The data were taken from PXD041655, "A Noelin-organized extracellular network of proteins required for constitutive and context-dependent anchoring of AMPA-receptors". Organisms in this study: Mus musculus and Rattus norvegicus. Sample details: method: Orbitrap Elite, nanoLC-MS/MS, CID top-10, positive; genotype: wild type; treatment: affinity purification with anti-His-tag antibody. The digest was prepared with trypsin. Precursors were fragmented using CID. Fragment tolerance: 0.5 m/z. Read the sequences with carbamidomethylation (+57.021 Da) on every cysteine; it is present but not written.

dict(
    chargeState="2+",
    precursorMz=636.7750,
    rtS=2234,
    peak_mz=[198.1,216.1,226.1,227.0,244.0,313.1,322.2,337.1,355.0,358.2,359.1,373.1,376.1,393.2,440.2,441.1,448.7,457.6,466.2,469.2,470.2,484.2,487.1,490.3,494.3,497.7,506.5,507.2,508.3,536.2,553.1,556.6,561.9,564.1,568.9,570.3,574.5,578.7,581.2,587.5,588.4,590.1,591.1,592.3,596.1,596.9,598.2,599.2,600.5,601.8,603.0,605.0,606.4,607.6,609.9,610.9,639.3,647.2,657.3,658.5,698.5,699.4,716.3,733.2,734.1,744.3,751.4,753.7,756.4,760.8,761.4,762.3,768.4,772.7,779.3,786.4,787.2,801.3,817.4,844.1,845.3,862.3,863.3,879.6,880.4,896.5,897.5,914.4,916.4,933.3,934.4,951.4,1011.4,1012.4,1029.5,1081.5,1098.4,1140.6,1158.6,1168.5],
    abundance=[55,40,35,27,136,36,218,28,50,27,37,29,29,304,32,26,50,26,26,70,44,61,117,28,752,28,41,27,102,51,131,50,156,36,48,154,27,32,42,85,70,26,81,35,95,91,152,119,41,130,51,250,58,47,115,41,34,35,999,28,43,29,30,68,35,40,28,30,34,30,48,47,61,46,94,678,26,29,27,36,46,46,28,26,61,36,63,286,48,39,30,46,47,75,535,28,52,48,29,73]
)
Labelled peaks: y2 322.2; y3 393.2; y4 494.3; y5 657.3; y6 786.4; y7 914.4; y8 1029.5; b2 244.0; b3 359.1; b4 487.1; b6 779.3; b7 880.4; b8 951.4; b9 1098.4; y5-H2O 639.3; y6-H2O 768.4; y7-H2O 896.5; y8-H2O 1011.4; y8-NH3 1012.4; y9-H2O 1140.6; b2-H2O 226.1; b4-H2O 469.2; b5-H2O 598.2; b7-H2O 862.3; b8-H2O 933.3; b9-NH3 1081.5; a2 216.1; y5 isotope 658.5; y6 isotope 787.2
Candidate: NT[Formyl]DQEYTAFR [0.80]; alternatively [Formyl]-NTDQEYTAFR [0.10]
Precursor neutral mass: 1271.535 Da